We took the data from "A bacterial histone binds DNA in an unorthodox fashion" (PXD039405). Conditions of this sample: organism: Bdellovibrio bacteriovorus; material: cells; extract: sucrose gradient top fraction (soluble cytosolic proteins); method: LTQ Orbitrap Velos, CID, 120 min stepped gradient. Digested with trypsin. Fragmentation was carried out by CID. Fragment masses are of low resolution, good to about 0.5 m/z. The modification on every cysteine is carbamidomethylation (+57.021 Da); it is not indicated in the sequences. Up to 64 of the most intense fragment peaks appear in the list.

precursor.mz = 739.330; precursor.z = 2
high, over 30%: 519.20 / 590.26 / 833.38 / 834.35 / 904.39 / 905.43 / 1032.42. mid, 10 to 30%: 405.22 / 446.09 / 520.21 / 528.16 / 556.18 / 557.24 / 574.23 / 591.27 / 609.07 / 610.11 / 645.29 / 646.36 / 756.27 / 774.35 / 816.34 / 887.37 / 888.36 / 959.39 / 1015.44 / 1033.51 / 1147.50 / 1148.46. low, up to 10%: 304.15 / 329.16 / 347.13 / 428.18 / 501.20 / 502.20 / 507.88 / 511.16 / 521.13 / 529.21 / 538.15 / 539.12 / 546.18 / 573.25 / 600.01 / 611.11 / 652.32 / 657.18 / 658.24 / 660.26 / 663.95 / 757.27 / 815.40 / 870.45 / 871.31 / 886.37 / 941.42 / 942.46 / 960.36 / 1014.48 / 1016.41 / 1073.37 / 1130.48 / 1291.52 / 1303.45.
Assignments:
* 304.15 = y2
* 405.22 = y3
* 519.20 = y4
* 590.26 = y5
* 833.38 = y7
* 904.39 = y8
* 1032.42 = y9
* 1147.50 = y10
* 1291.52 = y12
* 646.36 = y12^2
* 446.09 = b5
* 574.23 = b6
* 645.29 = b7
* 774.35 = b8
* 888.36 = b9
* 959.39 = b10
* 1073.37 = b11
* 1303.45 = b13
* 501.20 = y4-H2O
* 502.20 = y4-NH3
* 573.25 = y5-NH3
* 815.40 = y7-H2O
* 816.34 = y7-NH3
* 886.37 = y8-H2O
* 887.37 = y8-NH3
* 1014.48 = y9-H2O
* 1015.44 = y9-NH3
* 1130.48 = y10-NH3
* 428.18 = b5-H2O
* 556.18 = b6-H2O
* 756.27 = b8-H2O
* 870.45 = b9-H2O
* 941.42 = b10-H2O
* 942.46 = b10-NH3
* 546.18 = a6
* 520.21 = y4 13C
* 591.27 = y5 13C
* 834.35 = y7 13C
* 905.43 = y8 13C
* 960.36 = b10 13C
* 1016.41 = y9-NH3 13C
* 1033.51 = y9 13C
* 1148.46 = y10 13C
What it could be:
- VSGSDQAENANTER: 99%
Formula: C56H92N20O27
Theoretical neutral mass: 1476.6441 Da
Source protein: UDP-N-acetylmuramate--L-alanine ligase (murC, P61676)
Position in protein: 32-45